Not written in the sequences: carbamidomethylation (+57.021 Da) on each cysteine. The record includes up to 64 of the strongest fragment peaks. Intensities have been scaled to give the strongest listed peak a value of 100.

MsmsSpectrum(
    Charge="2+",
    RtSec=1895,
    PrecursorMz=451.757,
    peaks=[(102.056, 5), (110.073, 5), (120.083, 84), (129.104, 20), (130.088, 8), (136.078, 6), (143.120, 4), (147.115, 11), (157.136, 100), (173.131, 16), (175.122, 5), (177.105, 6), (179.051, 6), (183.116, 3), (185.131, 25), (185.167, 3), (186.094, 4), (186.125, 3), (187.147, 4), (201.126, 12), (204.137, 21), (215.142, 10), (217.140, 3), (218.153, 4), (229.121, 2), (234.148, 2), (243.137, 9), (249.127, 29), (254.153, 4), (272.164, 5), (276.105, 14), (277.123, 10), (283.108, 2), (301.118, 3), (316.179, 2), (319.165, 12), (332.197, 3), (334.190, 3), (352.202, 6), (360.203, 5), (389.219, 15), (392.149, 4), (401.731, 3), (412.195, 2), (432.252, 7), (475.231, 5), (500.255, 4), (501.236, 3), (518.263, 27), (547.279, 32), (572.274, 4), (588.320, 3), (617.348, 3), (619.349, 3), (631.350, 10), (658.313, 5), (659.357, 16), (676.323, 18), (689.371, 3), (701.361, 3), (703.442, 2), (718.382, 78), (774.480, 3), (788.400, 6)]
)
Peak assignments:
| m/z | ion |
|---|---|
| 102.056 | Imm-E |
| 129.104 | y1-H2O |
| 130.088 | y1-NH3 |
| 147.115 | y1 |
| 157.136 | a2 |
| 185.131 | b2 |
| 201.126 | y2-NH3 |
| 215.142 | int(IE-CO) |
| 218.153 | y2 |
| 243.137 | int(IE) |
| 254.153 | b3-H2O |
| 272.164 | b3 |
| 283.108 | int(EGN-H2O) |
| 301.118 | int(EGN) |
| 316.179 | y6²⁺ |
| 332.197 | y3 |
| 389.219 | y4 |
| 500.255 | y5-H2O |
| 501.236 | y5-NH3 |
| 518.263 | y5 |
| 631.350 | y6 |
| 701.361 | y7-NH3 |
| 718.382 | y7 |
Candidates:
1) AISIEGNAK [near certain, 99%]
Molecular formula: C38H67N11O14; Monoisotopic mass: 901.4869 Da; Explained intensity: 50%; Bond coverage: 7 of 8; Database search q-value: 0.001

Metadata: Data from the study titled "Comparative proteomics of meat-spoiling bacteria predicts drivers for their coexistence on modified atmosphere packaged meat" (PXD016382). The proteins had been digested by trypsin. Instrument used: Q Exactive HF-X. Fragmentation used: HCD.